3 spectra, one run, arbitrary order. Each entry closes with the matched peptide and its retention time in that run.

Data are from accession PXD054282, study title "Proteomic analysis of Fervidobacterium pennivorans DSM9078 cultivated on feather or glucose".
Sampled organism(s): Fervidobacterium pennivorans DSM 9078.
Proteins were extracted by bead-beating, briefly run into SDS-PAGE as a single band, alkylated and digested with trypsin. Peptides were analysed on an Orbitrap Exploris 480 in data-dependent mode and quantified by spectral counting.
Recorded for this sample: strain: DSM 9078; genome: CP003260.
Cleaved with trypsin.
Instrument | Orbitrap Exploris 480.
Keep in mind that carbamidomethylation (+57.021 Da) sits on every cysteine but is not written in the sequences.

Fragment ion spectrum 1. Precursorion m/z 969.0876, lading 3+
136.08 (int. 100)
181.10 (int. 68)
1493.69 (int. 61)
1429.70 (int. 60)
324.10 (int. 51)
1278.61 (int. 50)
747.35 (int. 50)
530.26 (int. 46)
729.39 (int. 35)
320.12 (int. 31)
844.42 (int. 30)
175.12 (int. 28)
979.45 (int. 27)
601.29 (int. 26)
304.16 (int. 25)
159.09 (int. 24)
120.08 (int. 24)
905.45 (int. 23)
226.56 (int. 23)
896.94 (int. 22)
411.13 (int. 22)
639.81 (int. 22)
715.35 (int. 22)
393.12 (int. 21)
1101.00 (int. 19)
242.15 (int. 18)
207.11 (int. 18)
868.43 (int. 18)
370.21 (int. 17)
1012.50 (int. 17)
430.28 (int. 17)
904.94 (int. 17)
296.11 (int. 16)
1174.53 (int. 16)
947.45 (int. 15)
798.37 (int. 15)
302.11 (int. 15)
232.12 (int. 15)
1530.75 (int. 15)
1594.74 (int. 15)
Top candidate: YCSFFGWAEYTPYEM[Oxidation]IDKAPEER
ID confidence: secure, 99%
Other contenders: none close
Peak labels: imm F 120.08 | imm Y 136.08 | imm W 159.09 | y_1 175.12 | a_2 296.11 | y_2 304.16 | b_2 324.10 | b_3-H2O 393.12 | b_3 411.13 | y_4 530.26 | y_5 601.29 | y_12-CH4SO(2+) 715.35 | y_6 729.39 | y_12(2+) 747.35 | y_7 844.42 | y_16-CH4SO(2+) 947.45 | y_16(2+) 979.45 | y_18(2+) 1101.00 | y_19(2+) 1174.53 | y_12-CH4SO 1429.70 | y_12 1493.69 | y_13-CH4SO 1530.75 | y_13 1594.74
Apparently also in the isolation window: AIGAGLAM[Oxidation]GIGAIGPGIGEGNVGAHAMDAIAR (3+), giving b_3 242.15 | b_5 370.21 | y_4 430.28 | y_10 1012.50
RT: 89.9 min

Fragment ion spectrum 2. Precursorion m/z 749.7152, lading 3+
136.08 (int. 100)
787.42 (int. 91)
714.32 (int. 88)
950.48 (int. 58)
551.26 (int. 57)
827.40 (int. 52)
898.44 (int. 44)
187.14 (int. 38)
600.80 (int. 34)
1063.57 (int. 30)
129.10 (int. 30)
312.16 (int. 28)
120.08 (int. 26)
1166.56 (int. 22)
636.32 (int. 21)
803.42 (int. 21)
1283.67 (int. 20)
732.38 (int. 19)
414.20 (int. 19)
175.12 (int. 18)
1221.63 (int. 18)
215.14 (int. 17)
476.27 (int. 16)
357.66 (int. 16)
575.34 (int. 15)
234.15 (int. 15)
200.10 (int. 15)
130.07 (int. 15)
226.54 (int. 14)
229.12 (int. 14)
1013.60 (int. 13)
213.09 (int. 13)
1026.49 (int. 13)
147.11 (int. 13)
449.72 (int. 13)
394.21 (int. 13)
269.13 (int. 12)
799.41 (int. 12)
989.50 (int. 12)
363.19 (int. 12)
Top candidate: HGDIQYLAQGTLYPDVIESK
ID confidence: secure, 99%
Other contenders: none close
Peak labels: y_1-H2O 129.10 | imm Y 136.08 | y_1 147.11 | internal TL-CO 187.14 | internal AQ 200.10 | internal PD 213.09 | internal TL 215.14 | internal DI 229.12 | y_2 234.15 | internal PDV 312.16 | b_6(2+) 357.66 | y_3 363.19 | y_7(2+) 394.21 | b_7(2+) 414.20 | b_8(2+) 449.72 | y_4 476.27 | b_5 551.26 | y_5 575.34 | b_6 714.32 | y_7 787.42 | a_7 799.41 | b_7 827.40 | b_8 898.44 | y_8 950.48 | b_9 1026.49 | y_9 1063.57 | b_11-H2O 1166.56 | y_11 1221.63
RT: 73.5 min

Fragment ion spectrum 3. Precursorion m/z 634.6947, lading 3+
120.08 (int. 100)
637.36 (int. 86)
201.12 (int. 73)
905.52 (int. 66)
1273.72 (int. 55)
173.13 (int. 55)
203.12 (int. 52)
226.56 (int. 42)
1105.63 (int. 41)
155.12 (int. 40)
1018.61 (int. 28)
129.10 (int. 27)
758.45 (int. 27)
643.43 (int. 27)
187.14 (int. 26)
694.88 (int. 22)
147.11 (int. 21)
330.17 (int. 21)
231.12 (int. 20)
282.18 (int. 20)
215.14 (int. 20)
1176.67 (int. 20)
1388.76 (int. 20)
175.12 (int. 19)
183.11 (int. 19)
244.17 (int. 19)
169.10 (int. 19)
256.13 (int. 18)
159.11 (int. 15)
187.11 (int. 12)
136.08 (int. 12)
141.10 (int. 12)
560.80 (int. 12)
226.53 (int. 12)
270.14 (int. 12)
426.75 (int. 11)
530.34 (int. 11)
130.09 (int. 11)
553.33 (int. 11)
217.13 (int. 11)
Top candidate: LSVTLDPASLFDIQVKR
ID confidence: secure, 99%
Other contenders: none close
Peak labels: imm F 120.08 | internal PA-CO 141.10 | internal SV-CO 159.11 | internal PA 169.10 | a_2 173.13 | y_1 175.12 | b_2-H2O 183.11 | internal SV 187.11 | internal TL-CO 187.14 | b_2 201.12 | internal TL 215.14 | internal PAS 256.13 | b_3-H2O 282.18 | internal TLD 330.17 | y_4 530.34 | y_9(2+) 553.33 | y_11(2+) 637.36 | y_5 643.43 | y_12(2+) 694.88 | y_6 758.45 | y_7 905.52 | y_8 1018.61 | y_9 1105.63 | y_10 1176.67 | y_11 1273.72 | y_12 1388.76
RT: 95.3 min